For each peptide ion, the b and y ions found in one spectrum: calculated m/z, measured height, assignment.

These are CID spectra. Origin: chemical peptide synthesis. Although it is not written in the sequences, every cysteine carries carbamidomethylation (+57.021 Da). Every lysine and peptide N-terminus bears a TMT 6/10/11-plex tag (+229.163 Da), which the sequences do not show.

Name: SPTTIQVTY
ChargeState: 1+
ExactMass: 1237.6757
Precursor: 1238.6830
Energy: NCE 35
msms:
- [414.255, 1, "b2"]
- [510.256, 2, "y4"]
- [515.303, 10, "b3"]
- [616.350, 39, "b4"]
- [623.340, 5, "y5"]
- [724.388, 6, "y6"]
- [729.434, 65, "b5"]
- [857.493, 100, "b6"]
- [922.488, 9, "y8"]
- [956.561, 79, "b7"]
- [1057.609, 31, "b8"]

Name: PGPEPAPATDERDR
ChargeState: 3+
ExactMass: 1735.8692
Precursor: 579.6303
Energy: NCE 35
msms:
- [175.119, 8, "y1"]
- [223.627, 5, "y3 2+"]
- [288.148, 26, "y4 2+"]
- [290.146, 3, "y2"]
- [345.662, 1, "y5 2+"]
- [384.244, 9, "b2"]
- [396.186, 2, "y6 2+"]
- [446.247, 1, "y3"]
- [480.231, 31, "y8 2+"]
- [481.297, 3, "b3"]
- [515.749, 2, "y9 2+"]
- [564.276, 61, "y10 2+"]
- [610.340, 51, "b4"]
- [677.323, 6, "y12 2+"]
- [705.834, 4, "y13 2+"]
- [707.393, 1, "b5"]
- [724.373, 3, "b12 2+"]
- [778.430, 24, "b6"]
- [781.886, 100, "b13 2+"]
- [791.364, 31, "y6"]
- [946.520, 1, "b8"]
- [959.454, 3, "y8"]
- [1162.594, 14, "b10"]
- [1291.637, 2, "b11"]

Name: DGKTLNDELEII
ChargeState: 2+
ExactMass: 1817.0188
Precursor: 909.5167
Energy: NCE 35
msms:
- [345.197, 6, "b1"]
- [544.329, 2, "b6 2+"]
- [601.843, 32, "b7 2+"]
- [666.364, 18, "b8 2+"]
- [708.911, 1, "y10 2+"]
- [722.906, 20, "b9 2+"]
- [759.477, 1, "b3"]
- [787.427, 100, "b10 2+"]
- [843.969, 28, "b11 2+"]
- [860.524, 1, "b4"]
- [973.608, 1, "b5"]
- [1202.678, 2, "b7"]
- [1473.836, 5, "y11"]

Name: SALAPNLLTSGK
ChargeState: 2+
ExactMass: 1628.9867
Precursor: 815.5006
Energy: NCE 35
msms:
- [317.202, 9, "b1"]
- [376.276, 4, "y1"]
- [388.239, 23, "b2"]
- [433.297, 7, "y2"]
- [501.323, 53, "b3"]
- [520.329, 12, "y3"]
- [529.824, 1, "y8 2+"]
- [572.361, 72, "b4"]
- [621.377, 21, "y4"]
- [734.461, 13, "y5"]
- [783.456, 6, "b6"]
- [847.545, 5, "y6"]
- [896.540, 9, "b7"]
- [961.588, 4, "y7"]
- [1009.624, 10, "b8"]
- [1058.641, 100, "y8"]
- [1110.672, 5, "b9"]
- [1129.678, 29, "y9"]
- [1197.704, 2, "b10"]
- [1242.762, 10, "y10"]
- [1254.725, 2, "b11"]
- [1313.799, 6, "y11"]

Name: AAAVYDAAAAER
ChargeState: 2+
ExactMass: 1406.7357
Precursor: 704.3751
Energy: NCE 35
msms:
- [301.207, 15, "b1"]
- [372.244, 20, "b2"]
- [375.199, 2, "y3"]
- [443.282, 29, "b3"]
- [446.236, 16, "y4"]
- [517.273, 7, "y5"]
- [518.757, 2, "y10 2+"]
- [542.350, 38, "b4"]
- [554.275, 1, "y11 2+"]
- [588.310, 100, "y6"]
- [705.413, 2, "b5"]
- [820.440, 90, "b6"]
- [866.400, 23, "y8"]
- [891.477, 10, "b7"]
- [962.514, 13, "b8"]
- [965.469, 17, "y9"]
- [1033.552, 12, "b9"]
- [1036.506, 17, "y10"]
- [1104.589, 7, "b10"]
- [1107.543, 22, "y11"]
- [1233.631, 11, "b11"]

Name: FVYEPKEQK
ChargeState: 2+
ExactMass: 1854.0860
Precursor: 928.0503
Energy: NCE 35
msms:
- [376.276, 9, "y1"]
- [377.239, 22, "b1"]
- [476.307, 28, "b2"]
- [504.334, 13, "y2"]
- [544.347, 39, "y5 2+"]
- [608.869, 6, "y6 2+"]
- [611.865, 5, "b6 2+"]
- [633.377, 7, "y3"]
- [639.370, 26, "b3"]
- [676.387, 7, "b7 2+"]
- [690.400, 9, "y7 2+"]
- [739.935, 15, "y8 2+"]
- [740.416, 27, "b8 2+"]
- [768.413, 68, "b4"]
- [865.466, 3, "b5"]
- [990.635, 3, "y4"]
- [1087.688, 100, "y5"]
- [1216.730, 21, "y6"]
- [1222.724, 6, "b6"]
- [1351.766, 14, "b7"]
- [1379.793, 33, "y7"]
- [1478.862, 18, "y8"]
- [1479.825, 15, "b8"]

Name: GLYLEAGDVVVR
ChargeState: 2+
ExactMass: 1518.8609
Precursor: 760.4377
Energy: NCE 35
msms:
- [274.187, 1, "y2"]
- [287.192, 8, "b1"]
- [373.256, 4, "y3"]
- [400.276, 15, "b2"]
- [472.324, 88, "y4"]
- [563.339, 25, "b3"]
- [587.351, 2, "y5"]
- [644.373, 8, "y6"]
- [676.423, 21, "b4"]
- [715.410, 35, "y7"]
- [805.466, 39, "b5"]
- [844.452, 16, "y8"]
- [876.503, 10, "b6"]
- [933.524, 4, "b7"]
- [957.536, 20, "y9"]
- [1048.551, 100, "b8"]
- [1120.600, 22, "y10"]
- [1147.620, 14, "b9"]
- [1233.684, 5, "y11"]
- [1246.688, 13, "b10"]
- [1345.756, 12, "b11"]

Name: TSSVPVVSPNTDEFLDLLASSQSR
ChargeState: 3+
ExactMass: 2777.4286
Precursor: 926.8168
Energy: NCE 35
msms:
- [262.151, 3, "y2"]
- [331.218, 3, "b1"]
- [390.210, 14, "y3"]
- [418.250, 2, "b2"]
- [477.242, 38, "y4"]
- [488.757, 1, "y9 2+"]
- [505.282, 8, "b3"]
- [545.299, 3, "y10 2+"]
- [564.274, 63, "y5"]
- [604.350, 66, "b4"]
- [618.833, 1, "y11 2+"]
- [635.311, 74, "y6"]
- [683.354, 8, "y12 2+"]
- [701.403, 4, "b5"]
- [740.868, 6, "y13 2+"]
- [748.395, 33, "y7"]
- [791.391, 14, "y14 2+"]
- [800.472, 34, "b6"]
- [848.413, 5, "y15 2+"]
- [861.479, 14, "y8"]
- [896.939, 42, "y16 2+"]
- [899.540, 100, "b7"]
- [940.455, 9, "y17 2+"]
- [976.506, 22, "y9"]
- [986.572, 45, "b8"]
- [989.989, 10, "y18 2+"]
- [1039.524, 8, "y19 2+"]
- [1083.625, 8, "b9"]
- [1089.590, 5, "y10"]
- [1137.584, 3, "y21 2+"]
- [1181.100, 4, "y22 2+"]
- [1197.668, 12, "b10"]
- [1224.616, 4, "y23 2+"]
- [1236.658, 6, "y11"]
- [1298.715, 3, "b11"]
- [1365.701, 2, "y12"]
- [1413.742, 3, "b12"]
- [1542.785, 5, "b13"]
- [1689.853, 1, "b14"]
- [1695.818, 4, "y15"]
- [1792.871, 4, "y16"]
- [1879.903, 2, "y17"]

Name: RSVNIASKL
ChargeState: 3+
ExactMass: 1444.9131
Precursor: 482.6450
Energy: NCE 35
msms:
- [193.639, 5, "b1 2+"]
- [237.155, 7, "b2 2+"]
- [286.690, 3, "b3 2+"]
- [343.711, 60, "b4 2+"]
- [386.271, 90, "b1"]
- [400.253, 52, "b5 2+"]
- [435.772, 78, "b6 2+"]
- [473.303, 3, "b2"]
- [489.360, 23, "y2"]
- [572.372, 7, "b3"]
- [576.392, 100, "y3"]
- [647.429, 77, "y4"]
- [657.917, 5, "b8 2+"]
- [686.415, 14, "b4"]
- [760.513, 11, "y5"]
- [799.499, 7, "b5"]
- [870.536, 5, "b6"]
- [874.556, 1, "y6"]
- [957.568, 1, "b7"]
- [973.624, 4, "y7"]